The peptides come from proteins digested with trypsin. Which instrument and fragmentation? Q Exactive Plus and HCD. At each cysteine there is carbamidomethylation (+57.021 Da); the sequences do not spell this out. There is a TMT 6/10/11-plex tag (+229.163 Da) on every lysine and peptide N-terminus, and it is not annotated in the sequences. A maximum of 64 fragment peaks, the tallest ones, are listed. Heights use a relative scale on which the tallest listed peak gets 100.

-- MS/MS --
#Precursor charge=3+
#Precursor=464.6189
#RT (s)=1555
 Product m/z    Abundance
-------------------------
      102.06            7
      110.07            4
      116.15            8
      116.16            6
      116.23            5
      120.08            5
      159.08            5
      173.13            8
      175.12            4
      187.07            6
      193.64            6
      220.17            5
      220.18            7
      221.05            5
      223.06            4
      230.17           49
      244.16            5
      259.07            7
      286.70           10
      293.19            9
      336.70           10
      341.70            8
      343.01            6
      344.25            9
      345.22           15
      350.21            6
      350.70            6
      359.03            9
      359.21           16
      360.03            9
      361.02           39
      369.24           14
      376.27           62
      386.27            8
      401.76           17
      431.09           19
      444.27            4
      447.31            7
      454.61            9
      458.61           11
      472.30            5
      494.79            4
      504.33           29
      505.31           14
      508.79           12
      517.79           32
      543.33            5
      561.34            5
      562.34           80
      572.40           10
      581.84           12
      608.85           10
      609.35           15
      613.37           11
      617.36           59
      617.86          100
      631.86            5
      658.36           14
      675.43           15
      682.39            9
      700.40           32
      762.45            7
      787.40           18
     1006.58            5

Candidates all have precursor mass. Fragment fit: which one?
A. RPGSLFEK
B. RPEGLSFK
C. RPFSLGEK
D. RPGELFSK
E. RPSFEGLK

Candidate C, RPFSLGEK. Matched b and y ions per candidate: 7 for A, 5 for B, 11 for C, 5 for D and 7 for E.

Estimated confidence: 0.99
Assigned peaks: 562.34 y3 | 376.27 y1 | 230.17 intact tag | 700.40 b4-NH3 | 359.21 b4 2+ | 675.43 y4 | 505.31 y2 | 508.79 b7 2+ | 613.37 b3-NH3 | 458.61 precursor-H2O 3+ | 386.27 b1 | 762.45 y5 | 102.06 imm. E | 350.21 b4-H2O 2+ | 193.64 b1 2+ | 350.70 b4-NH3 2+ | 120.08 imm. F | 1006.58 y7 | 244.16 y2-H2O 2+ | 444.27 b6 2+